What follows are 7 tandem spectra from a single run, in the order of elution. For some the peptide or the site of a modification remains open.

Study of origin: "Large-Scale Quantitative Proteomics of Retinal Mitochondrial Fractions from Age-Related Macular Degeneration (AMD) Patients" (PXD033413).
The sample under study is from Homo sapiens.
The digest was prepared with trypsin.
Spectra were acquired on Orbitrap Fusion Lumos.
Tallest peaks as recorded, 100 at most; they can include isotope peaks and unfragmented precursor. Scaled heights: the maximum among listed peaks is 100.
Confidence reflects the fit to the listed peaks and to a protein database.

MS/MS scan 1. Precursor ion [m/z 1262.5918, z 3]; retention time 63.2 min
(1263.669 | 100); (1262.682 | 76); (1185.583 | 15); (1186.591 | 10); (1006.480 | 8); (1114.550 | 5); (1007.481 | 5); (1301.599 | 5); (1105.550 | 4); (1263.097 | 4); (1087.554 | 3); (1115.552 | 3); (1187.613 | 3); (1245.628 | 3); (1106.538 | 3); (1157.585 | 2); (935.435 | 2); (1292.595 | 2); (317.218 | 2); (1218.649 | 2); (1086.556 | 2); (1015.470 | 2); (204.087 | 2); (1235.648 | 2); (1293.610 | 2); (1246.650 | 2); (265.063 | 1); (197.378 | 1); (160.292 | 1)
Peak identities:
317.218  y_3
935.435  y_9
1006.480  y_10
1105.550  y_11
1015.470  b_10
1114.550  b_11
1185.583  b_12
1292.595  y_25-NH3²⁺
1086.556  a_11
1157.585  a_12
1007.481  y_10 isotope
1115.552  b_11 isotope
1186.591  b_12 isotope
Sequence: STRPGSSDINVAPGEQGPDQEETNTLVANTSNSN[Deamidated]GLK (possible, 55%)

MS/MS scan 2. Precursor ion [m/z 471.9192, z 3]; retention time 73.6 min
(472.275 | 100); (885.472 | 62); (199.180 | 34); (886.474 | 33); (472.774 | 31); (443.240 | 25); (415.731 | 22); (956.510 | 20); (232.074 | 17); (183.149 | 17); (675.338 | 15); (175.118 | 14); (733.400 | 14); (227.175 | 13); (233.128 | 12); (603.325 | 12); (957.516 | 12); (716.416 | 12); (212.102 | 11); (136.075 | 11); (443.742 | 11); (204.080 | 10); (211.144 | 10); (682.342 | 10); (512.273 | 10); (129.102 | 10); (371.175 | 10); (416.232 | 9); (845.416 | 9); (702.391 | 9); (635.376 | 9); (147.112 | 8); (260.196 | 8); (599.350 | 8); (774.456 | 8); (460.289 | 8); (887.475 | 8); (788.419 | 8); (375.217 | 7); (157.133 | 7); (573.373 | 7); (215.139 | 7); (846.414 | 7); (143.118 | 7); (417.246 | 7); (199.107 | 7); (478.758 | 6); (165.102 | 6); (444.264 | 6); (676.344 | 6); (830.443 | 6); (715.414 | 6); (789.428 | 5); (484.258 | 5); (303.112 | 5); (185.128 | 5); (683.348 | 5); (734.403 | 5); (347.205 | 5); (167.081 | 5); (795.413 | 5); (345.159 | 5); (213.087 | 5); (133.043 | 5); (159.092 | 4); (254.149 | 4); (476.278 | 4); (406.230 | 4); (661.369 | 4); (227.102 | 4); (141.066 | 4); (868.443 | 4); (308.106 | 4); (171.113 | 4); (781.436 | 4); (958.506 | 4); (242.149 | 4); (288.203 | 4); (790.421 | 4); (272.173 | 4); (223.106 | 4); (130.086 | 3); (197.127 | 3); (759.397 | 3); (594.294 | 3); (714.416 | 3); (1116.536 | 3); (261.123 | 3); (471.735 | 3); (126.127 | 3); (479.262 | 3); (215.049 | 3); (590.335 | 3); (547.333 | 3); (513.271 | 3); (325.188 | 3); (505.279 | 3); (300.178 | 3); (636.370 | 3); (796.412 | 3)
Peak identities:
375.217  y_2
512.273  y_3
675.338  y_4
788.419  y_5
885.472  y_6
443.240  y_6²⁺
956.510  y_7
478.758  y_7²⁺
1116.536  y_8
594.294  y_9²⁺
227.175  b_2
868.443  y_6-NH3
199.180  a_2
303.112  internal AC[Carbamidomethyl]A
345.159  internal LAC[Carbamidomethyl]
133.043  immonium C(cam)
136.075  immonium Y
159.092  immonium W
443.742  y_6²⁺ isotope
479.262  y_7²⁺ isotope
676.344  y_4 isotope
789.428  y_5 isotope
886.474  y_6 isotope
887.475  y_6 2nd isotope
957.516  y_7 isotope
Sequence: ILAC[Carbamidomethyl]APLYHWR[Methyl] (possible, 40%)

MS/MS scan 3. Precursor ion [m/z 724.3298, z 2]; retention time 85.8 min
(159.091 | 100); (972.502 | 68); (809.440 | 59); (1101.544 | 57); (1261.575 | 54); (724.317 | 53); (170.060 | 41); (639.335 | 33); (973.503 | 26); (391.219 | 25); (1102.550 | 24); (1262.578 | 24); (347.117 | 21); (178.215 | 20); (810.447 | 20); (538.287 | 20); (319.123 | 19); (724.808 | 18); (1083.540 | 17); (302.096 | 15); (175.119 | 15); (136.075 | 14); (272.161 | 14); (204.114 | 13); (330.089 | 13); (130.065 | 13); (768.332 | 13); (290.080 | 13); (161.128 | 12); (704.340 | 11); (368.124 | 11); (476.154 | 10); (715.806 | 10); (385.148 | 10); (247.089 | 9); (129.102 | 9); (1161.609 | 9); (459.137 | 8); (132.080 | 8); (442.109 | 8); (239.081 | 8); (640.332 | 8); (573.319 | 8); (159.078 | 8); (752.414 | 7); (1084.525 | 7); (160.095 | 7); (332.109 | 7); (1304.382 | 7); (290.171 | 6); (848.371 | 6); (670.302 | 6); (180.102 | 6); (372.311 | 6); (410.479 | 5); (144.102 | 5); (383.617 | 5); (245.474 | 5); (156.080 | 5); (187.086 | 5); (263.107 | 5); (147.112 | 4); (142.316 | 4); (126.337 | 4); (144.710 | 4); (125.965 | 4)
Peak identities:
147.112  y_1
290.171  y_2
391.219  y_3
538.287  y_4
639.335  y_5
752.414  y_6
809.440  y_7
972.502  y_8
1101.544  y_9
1261.575  y_10
347.117  b_2
476.154  b_3
129.102  y_1-H2O
272.161  y_2-H2O
1083.540  y_9-H2O
1084.525  y_9-NH3
319.123  a_2
290.080  internal C[Carbamidomethyl]E
136.075  immonium Y
159.091  immonium W
160.095  immonium W isotope
640.332  y_5 isotope
810.447  y_7 isotope
973.503  y_8 isotope
1102.550  y_9 isotope
1262.578  y_10 isotope
Sequence: WC[Carbamidomethyl]EYGLTFTE[Methyl]K (probable, 85%)

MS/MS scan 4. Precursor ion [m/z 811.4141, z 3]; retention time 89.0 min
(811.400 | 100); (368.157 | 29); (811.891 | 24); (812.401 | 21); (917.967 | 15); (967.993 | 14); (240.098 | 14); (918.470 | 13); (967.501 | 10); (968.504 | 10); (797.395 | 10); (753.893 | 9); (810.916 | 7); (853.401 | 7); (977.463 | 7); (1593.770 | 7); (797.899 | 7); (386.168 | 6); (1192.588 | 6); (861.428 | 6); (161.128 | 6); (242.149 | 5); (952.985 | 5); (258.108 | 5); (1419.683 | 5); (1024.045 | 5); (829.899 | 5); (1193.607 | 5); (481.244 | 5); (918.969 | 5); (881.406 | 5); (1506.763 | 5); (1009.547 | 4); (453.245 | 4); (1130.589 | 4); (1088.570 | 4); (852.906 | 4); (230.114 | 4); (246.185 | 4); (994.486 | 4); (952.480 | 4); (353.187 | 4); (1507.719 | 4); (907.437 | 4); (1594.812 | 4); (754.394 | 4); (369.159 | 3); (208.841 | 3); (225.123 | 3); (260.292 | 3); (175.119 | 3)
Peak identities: -
Sequence: no confident match

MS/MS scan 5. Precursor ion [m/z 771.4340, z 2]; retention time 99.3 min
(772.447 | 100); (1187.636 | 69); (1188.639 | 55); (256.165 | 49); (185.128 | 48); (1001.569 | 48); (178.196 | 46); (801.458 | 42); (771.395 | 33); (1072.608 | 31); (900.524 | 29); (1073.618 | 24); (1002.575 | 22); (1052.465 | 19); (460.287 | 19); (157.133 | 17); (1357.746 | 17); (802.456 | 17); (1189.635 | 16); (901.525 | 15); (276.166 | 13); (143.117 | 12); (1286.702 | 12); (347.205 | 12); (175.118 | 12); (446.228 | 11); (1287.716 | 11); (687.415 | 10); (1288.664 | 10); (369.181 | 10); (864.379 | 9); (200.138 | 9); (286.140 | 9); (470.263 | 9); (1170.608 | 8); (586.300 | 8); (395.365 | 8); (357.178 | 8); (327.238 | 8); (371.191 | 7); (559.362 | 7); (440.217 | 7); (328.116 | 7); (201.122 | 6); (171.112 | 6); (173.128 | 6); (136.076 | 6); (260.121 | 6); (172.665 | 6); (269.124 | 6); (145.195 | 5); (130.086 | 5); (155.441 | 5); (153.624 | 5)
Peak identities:
276.166  y_2
347.205  y_3
460.287  y_4
687.415  y_6
801.458  y_7
900.524  y_8
1001.569  y_9
1072.608  y_10
1187.636  y_11
1286.702  y_12
1357.746  y_13
185.128  b_2
256.165  b_3
470.263  b_5
1170.608  y_11-NH3
157.133  a_2
143.117  internal AV-CO
171.112  internal AV
173.128  internal TV-CO
201.122  internal TV
286.140  internal AVD
357.178  internal AAVD
802.456  y_7 isotope
901.525  y_8 isotope
1002.575  y_9 isotope
1073.618  y_10 isotope
1188.639  y_11 isotope
1189.635  y_11 2nd isotope
1287.716  y_12 isotope
Sequence: LAAVDATVNQVLASR[Methyl] (possible, 55%)

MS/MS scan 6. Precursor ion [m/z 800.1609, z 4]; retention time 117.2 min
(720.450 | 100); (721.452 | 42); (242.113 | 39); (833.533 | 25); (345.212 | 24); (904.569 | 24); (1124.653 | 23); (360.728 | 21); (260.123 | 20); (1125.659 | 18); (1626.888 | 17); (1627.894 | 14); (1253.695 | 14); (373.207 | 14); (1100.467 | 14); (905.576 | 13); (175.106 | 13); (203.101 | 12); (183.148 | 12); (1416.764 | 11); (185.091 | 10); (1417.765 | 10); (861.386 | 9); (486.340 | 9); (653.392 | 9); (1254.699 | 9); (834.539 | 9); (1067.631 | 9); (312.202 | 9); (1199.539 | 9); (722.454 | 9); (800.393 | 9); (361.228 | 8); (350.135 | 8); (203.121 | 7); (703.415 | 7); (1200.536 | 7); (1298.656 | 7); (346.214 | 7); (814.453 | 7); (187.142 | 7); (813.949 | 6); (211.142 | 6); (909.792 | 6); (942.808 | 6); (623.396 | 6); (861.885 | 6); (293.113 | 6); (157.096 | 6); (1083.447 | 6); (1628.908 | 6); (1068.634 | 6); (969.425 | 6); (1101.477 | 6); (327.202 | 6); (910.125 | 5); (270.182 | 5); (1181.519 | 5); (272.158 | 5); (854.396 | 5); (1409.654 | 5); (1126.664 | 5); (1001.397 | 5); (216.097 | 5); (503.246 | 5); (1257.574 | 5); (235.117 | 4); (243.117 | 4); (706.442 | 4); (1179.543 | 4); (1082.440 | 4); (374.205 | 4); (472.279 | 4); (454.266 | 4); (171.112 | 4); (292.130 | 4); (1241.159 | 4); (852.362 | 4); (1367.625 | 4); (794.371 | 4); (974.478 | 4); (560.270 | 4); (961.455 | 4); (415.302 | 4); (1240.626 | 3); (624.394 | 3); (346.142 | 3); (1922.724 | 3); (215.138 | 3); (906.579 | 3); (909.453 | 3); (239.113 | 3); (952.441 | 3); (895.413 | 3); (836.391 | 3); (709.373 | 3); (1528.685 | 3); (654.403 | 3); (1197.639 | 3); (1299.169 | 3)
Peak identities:
415.302  y_3
486.340  y_4
623.396  y_5
312.202  y_5²⁺
720.450  y_6
360.728  y_6²⁺
833.533  y_7
904.569  y_8
1067.631  y_9
1124.653  y_10
1253.695  y_11
1416.764  y_12
1626.888  y_14
813.949  y_14²⁺
909.453  y_25³⁺
203.101  b_2
260.123  b_3
373.207  b_4
472.279  b_5
703.415  y_6-NH3
185.091  b_2-H2O
242.113  b_3-H2O
454.266  b_5-H2O
175.106  a_2
345.212  a_4
157.096  internal GV
171.112  internal GI
183.148  internal PI-CO
211.142  internal PI
235.117  internal PH
239.113  internal TH
270.182  internal GIV
272.158  internal TGI
292.130  internal GYA
293.113  internal YE
346.142  internal VMD
350.135  internal YEG
374.205  internal PIY
503.246  internal PIYE
560.270  internal PIYEG
243.117  b_3-H2O isotope
346.214  a_4 isotope
361.228  y_6²⁺ isotope
624.394  y_5 isotope
721.452  y_6 isotope
722.454  y_6 2nd isotope
814.453  y_14²⁺ isotope
834.539  y_7 isotope
905.576  y_8 isotope
906.579  y_8 2nd isotope
909.792  y_25³⁺ isotope
910.125  y_25³⁺ 2nd isotope
1068.634  y_9 isotope
1125.659  y_10 isotope
1126.664  y_10 2nd isotope
1254.699  y_11 isotope
1417.765  y_12 isotope
1627.894  y_14 isotope
1628.908  y_14 2nd isotope
Sequence: TTGIVMDSGDGVTHTVPIYEGYALPHAILR[Methyl] (probable, 85%)

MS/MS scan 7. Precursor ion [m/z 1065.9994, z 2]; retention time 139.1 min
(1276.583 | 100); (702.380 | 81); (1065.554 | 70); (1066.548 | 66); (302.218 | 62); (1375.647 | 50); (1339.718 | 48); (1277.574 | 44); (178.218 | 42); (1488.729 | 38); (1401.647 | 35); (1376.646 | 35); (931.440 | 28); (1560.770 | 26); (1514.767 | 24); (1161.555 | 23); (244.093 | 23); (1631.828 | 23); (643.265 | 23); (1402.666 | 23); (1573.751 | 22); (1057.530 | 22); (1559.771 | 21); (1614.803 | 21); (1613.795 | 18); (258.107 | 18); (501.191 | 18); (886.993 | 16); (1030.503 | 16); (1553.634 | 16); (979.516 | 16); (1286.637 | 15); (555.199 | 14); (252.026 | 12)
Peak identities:
302.218  y_2
702.380  y_6
931.440  y_8
1030.503  y_9
1161.555  y_10
1276.583  y_11
1375.647  y_12
1488.729  y_13
1559.771  y_14
244.093  b_2
501.191  b_4
643.265  b_6
1613.795  y_15-NH3
555.199  b_5-NH3
258.107  internal QE
1376.646  y_12 isotope
1560.770  y_14 isotope
1614.803  y_15-NH3 isotope
Sequence: DQQEAALVDMVNDGVEDLR[Methyl] (probable, 85%)